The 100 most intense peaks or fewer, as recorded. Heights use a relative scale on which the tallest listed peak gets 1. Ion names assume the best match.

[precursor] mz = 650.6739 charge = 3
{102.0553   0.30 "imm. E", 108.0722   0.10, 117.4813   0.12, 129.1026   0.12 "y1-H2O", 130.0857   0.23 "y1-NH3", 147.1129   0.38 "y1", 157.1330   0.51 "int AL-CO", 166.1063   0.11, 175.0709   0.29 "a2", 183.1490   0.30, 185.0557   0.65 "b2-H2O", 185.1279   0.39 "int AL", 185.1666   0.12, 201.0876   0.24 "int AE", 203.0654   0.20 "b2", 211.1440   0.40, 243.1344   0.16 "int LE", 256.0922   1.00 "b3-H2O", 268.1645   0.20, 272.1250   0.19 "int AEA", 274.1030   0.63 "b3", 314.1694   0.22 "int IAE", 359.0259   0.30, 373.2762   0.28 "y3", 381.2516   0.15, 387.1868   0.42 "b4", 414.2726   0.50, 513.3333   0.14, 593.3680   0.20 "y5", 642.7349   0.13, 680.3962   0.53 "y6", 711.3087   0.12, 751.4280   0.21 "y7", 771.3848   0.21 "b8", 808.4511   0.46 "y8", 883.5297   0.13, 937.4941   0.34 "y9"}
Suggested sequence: DSALIAEALEEGASGYLLK
Confidence: 0.99
Also possible: n/a
Mods: none
Monoisotopic mass: 1948.9993 Da
Error: +0.3 ppm
From protein: Transcriptional regulatory protein LnrK (lnrK, P94439)
Location: 86-104
Species: Bacillus subtilis
Order not shown by the fragments: D1-S2, I5-A8, L9-E10, G15-Y16

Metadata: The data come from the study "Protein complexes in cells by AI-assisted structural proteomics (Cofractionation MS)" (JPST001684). This one is from Bacillus subtilis subsp. subtilis str. 168. Conditions of this sample: strain: 168. The protein sample was treated with trypsin for digestion. Recorded on Q Exactive.